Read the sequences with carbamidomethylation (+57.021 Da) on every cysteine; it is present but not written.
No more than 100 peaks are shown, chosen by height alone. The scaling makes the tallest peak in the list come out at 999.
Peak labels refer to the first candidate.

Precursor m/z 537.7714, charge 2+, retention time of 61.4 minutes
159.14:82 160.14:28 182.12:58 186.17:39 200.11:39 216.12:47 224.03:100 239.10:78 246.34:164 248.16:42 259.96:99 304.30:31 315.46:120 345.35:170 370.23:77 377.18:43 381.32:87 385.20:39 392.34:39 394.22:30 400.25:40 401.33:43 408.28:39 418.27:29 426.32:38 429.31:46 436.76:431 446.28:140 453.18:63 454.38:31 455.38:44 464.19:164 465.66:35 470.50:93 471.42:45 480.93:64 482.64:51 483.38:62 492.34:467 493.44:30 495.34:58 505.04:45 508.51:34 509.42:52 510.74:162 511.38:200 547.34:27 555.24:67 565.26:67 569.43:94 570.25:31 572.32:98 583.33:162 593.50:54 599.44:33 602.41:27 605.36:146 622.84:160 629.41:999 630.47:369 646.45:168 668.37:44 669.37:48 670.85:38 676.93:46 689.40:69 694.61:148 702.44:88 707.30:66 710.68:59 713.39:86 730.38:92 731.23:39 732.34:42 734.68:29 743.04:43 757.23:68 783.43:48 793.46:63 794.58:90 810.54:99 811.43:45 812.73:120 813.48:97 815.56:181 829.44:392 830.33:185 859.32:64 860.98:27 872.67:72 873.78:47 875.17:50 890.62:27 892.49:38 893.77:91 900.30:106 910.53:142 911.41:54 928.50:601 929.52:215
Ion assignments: 246.34 = y2 +VK | 345.35 = y3 +V | 492.34 = y4 +F | 629.41 = y5 +H | 315.46 = y5²⁺ | 815.56 = y6 +W | 872.67 = y7 +G | 436.76 = y7²⁺ | 446.28 = b4 | 583.33 = b5 +H | 730.38 = b6 +F | 829.44 = b7 +V | 928.50 = b8 +V | 565.26 = b5-H2O | 910.53 = b8-H2O | 418.27 = a4 | 702.44 = a6 | 159.14 = imm(W) | 493.44 = y4+i | 630.47 = y5+i | 731.23 = b6+i | 830.33 = b7+i | 873.78 = y7+i | 911.41 = b8-H2O+i | 929.52 = b8+i
Best hit: [+27.9949]-SSGWHFVVK
Est. probability: 80%
Runners-up: another sequence or form (20%)
Measured neutral mass: 1073.528 Da

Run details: The sample comes from Homo sapiens. Experimental condition: material: blood plasma, immunodepleted of 14 abundant proteins. Proteins were digested with trypsin. MS instrument: LTQ Orbitrap Elite | fragmentation: CID. Fragment m/z values are accurate only to about 0.5.